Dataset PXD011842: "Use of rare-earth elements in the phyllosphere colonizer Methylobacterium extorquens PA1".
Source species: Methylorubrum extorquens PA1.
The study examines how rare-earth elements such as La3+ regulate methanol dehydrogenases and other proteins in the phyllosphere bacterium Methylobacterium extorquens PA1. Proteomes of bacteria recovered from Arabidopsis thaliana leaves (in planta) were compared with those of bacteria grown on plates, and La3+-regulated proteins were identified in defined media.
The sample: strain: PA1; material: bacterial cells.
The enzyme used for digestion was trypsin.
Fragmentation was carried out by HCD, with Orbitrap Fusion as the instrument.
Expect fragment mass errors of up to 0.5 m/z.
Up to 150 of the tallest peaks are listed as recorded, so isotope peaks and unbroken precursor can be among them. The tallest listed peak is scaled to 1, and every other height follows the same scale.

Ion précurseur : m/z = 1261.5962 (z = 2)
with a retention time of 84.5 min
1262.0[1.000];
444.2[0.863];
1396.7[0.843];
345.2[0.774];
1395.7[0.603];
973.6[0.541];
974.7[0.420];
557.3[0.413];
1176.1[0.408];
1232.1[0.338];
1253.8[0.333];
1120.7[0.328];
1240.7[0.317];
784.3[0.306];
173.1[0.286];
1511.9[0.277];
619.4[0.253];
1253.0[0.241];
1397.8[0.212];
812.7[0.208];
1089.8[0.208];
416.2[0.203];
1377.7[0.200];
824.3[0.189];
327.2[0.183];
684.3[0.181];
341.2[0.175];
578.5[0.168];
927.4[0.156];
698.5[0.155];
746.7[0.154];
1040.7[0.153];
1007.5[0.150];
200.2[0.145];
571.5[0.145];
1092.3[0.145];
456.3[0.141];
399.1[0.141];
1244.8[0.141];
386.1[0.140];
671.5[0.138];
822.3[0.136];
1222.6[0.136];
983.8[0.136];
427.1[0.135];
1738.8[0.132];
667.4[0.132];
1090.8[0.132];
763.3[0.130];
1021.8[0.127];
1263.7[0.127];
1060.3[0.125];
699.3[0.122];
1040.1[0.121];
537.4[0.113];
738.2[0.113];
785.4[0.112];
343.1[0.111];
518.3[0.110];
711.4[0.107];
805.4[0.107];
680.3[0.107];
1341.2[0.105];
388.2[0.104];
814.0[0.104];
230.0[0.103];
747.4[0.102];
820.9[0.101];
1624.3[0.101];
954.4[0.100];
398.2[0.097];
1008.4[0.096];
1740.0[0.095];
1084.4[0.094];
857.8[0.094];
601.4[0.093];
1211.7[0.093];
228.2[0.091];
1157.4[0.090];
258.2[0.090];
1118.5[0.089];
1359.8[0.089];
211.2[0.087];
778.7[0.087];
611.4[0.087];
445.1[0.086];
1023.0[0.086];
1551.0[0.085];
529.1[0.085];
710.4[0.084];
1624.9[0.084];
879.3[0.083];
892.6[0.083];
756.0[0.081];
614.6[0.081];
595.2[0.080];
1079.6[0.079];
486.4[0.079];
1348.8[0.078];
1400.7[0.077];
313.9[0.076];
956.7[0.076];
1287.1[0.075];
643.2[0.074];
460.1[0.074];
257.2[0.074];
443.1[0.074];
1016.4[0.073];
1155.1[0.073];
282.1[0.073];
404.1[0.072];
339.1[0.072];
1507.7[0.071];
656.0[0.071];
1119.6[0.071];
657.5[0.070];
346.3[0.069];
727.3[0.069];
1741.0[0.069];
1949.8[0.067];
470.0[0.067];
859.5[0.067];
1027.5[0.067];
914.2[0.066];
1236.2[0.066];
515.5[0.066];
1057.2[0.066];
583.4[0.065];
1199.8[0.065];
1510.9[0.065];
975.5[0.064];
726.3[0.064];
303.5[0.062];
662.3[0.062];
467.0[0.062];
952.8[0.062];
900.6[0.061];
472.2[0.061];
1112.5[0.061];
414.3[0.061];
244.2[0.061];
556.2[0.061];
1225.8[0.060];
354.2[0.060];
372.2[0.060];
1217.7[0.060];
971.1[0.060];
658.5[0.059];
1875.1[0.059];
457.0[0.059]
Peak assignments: 444.2 = b4; 345.2 = b3; 1395.7 = y13; 973.6 = y9; 974.7 = y9 13C; 557.3 = b5; 784.3 = b7; 173.1 = b1; 619.4 = y6; 812.7 = y15²⁺; 1089.8 = y20²⁺; 416.2 = a4; 1377.7 = y13-H2O; 327.2 = b3-H2O; 698.5 = y13²⁺; 1738.8 = y16; 1040.1 = y19²⁺; 785.4 = b7 13C; 518.3 = y5; 805.4 = y7; 230.0 = b2; 1740.0 = y16 13C; 1211.7 = y11; 258.2 = y2-NH3; 445.1 = b4 13C; 756.0 = y14²⁺; 257.2 = y2-H2O; 404.1 = y3; 1510.9 = y14
Leading candidate: (carb)-EGDVLNLDIDPSTHPAWTGGEQK
P(correct): 90%
PTMs: carbamylation on the N-terminus; Molecular formula: C108H164N30O40; Explained intensity: 32%; Precursor neutral mass: 2521.178 Da